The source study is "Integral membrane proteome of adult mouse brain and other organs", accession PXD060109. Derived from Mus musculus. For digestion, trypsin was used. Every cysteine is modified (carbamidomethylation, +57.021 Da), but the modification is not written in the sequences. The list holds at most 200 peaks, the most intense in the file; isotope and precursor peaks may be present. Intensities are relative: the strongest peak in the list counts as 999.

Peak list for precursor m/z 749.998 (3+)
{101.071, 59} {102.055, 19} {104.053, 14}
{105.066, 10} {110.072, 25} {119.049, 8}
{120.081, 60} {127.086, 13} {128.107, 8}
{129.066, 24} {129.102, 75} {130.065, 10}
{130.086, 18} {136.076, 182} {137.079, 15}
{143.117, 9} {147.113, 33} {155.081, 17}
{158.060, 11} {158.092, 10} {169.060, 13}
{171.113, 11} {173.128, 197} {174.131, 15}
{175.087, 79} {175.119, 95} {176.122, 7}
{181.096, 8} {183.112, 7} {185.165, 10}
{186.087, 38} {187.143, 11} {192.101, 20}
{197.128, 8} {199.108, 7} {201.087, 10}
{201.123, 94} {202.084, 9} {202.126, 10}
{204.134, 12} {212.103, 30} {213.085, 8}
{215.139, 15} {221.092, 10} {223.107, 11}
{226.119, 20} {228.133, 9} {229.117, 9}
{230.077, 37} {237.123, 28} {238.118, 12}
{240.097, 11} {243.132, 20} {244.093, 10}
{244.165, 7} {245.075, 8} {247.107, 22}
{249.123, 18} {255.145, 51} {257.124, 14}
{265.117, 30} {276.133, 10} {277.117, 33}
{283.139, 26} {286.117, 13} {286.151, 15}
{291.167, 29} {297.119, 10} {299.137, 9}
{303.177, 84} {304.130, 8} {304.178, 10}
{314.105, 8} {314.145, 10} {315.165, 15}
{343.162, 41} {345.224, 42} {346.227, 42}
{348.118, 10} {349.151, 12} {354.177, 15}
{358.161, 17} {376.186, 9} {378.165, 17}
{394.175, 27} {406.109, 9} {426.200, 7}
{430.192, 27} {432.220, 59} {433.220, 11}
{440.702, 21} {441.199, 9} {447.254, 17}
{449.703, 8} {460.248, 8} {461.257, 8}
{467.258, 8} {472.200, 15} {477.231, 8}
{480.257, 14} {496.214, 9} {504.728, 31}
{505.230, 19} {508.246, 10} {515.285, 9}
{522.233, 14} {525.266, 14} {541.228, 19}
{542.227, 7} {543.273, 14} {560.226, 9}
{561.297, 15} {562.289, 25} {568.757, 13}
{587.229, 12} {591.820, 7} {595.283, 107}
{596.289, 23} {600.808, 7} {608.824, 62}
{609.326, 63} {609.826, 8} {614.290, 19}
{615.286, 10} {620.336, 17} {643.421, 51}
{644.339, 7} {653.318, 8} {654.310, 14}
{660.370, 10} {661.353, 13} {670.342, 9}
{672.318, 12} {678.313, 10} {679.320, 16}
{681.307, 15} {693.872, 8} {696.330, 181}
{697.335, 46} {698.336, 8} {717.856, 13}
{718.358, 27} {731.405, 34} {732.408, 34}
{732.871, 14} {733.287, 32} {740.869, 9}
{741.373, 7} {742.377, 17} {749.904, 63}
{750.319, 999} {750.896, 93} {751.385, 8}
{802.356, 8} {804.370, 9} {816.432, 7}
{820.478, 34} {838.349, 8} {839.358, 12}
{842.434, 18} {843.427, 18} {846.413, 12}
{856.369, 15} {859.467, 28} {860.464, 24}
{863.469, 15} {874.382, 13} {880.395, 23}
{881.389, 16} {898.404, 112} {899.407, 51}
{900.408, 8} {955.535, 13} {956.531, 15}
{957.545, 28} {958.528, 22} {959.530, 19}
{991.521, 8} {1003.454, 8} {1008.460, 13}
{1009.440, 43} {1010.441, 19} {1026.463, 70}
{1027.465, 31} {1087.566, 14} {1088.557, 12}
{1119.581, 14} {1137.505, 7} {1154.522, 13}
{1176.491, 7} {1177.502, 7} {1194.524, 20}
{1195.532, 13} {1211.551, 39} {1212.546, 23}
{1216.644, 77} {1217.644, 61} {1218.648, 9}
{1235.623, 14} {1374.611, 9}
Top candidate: TVNDLEDSYGQQW[Oxidation]TYEQR
Est. probability: 0.90
Modifications: oxidation on W13
Molecular formula: C96H138N26O37
Intensity explained: 41%
Cleavages seen: 15 of 17
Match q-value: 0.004
Protein: Sodium/potassium-transporting ATPase subunit alpha-3 (Atp1a3, Q6PIC6)
Position in protein: 884-901
Protein's organism: Mus musculus
Order taken from the database: T1-V2, D7-S8
Peaks accounted for: a2 = 173.128, Imm-Y = 136.076, y5 = 696.330, y6 = 898.404, y4 = 595.283, y1 = 175.119, b2 = 201.123, y2 = 303.177, y7 = 1026.463, y3 = 432.220, Imm-Q = 101.071, y6 isotope = 899.407, y5 isotope = 697.335, y7-NH3 = 1009.440, NDL internal = 343.162, y9 = 1211.551, GQ internal = 186.087, ND internal = 230.077, y7 isotope = 1027.465, y7-H2O++ = 504.728, TY internal = 265.117, TY-CO internal = 237.123, b4 = 430.192, y9 isotope = 1212.546, y6-H2O = 880.395, y4 isotope = 596.289, TY-H2O internal = 247.107, y6-H2O++ = 440.702, y9-NH3 = 1194.524, LE internal = 243.132, Imm-E = 102.055, y7-NH3 isotope = 1010.441, y7-H2O++ isotope = 505.230, DLE internal = 358.161, b3 = 315.165, Imm-Y isotope = 137.079, a2 isotope = 174.131, b8-H2O = 856.369, y2-NH3 = 286.151, NDLE internal = 472.200, LE-CO internal = 215.139, b6-H2O = 654.310, b5 = 543.273, b5-H2O = 525.266, QQ internal = 257.124, y9-NH3 isotope = 1195.532, b8 = 874.382, y8 = 1154.522, y7-H2O = 1008.460, W[Oxidation]T-H2O internal = 286.117, y8-H2O++ = 568.757, b6 = 672.318, YGQ internal = 349.151, y3 isotope = 433.220, GQQ internal = 314.145, y1-NH3 = 158.092, y2 isotope = 304.178, y5-H2O = 678.313, b2 isotope = 202.126, YG internal = 221.092, W[Oxidation]T-CO internal = 276.133, DL internal = 229.117, ND-CO internal = 202.084, y6-H2O++ isotope = 441.199, y10 = 1374.611, a5 = 515.285, y6++ = 449.703, ED internal = 245.075, y6 2nd isotope = 900.408, y5 2nd isotope = 698.336, W[Oxidation]T internal = 304.130, b2-H2O = 183.112, y8-NH3 = 1137.505, y1 isotope = 176.122